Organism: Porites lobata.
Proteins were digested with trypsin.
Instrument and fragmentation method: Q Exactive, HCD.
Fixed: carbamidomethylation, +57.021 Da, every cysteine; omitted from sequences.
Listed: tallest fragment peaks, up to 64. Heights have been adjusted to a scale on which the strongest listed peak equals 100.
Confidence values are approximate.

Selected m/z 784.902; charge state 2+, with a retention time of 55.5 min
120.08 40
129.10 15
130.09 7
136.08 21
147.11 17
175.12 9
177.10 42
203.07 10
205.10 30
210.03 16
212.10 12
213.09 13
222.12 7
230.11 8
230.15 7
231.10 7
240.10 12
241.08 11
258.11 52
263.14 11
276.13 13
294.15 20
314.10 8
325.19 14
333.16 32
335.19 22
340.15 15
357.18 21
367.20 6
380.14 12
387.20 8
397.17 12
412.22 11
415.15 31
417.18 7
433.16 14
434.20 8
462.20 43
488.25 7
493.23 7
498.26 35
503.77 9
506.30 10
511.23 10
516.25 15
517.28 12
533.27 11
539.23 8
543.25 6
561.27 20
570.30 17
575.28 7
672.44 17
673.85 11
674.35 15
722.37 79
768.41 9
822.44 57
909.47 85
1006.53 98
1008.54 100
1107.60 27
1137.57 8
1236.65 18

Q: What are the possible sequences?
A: GFQEVVSPNIYSTK
Assignment confidence: 99%

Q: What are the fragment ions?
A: 1008.54 is y9 | 909.47 is y8 | 822.44 is y7 | 258.11 is int. QE | 462.20 is b4 | 177.10 is a2 | 120.08 is Imm-F | 498.26 is y4 | 333.16 is b3 | 205.10 is b2 | 1107.60 is y10 | 335.19 is y3 | 357.18 is int. QEV | 136.08 is Imm-Y | 561.27 is b5 | 1236.65 is y11 | 147.11 is y1 | 129.10 is y1-H2O | 674.35 is y12-H2O++ isotope | 325.19 is int. PNI | 276.13 is int. FQ | 212.10 is int. PN | 240.10 is int. QE-H2O | 673.85 is y12-H2O++ | 412.22 is int. SPNI | 533.27 is a5 | 230.11 is int. QE-CO | 434.20 is a4 | 130.09 is y1-NH3 | 575.28 is int. PNIYS | 488.25 is int. PNIY | 230.15 is y2-H2O | 543.25 is b5-H2O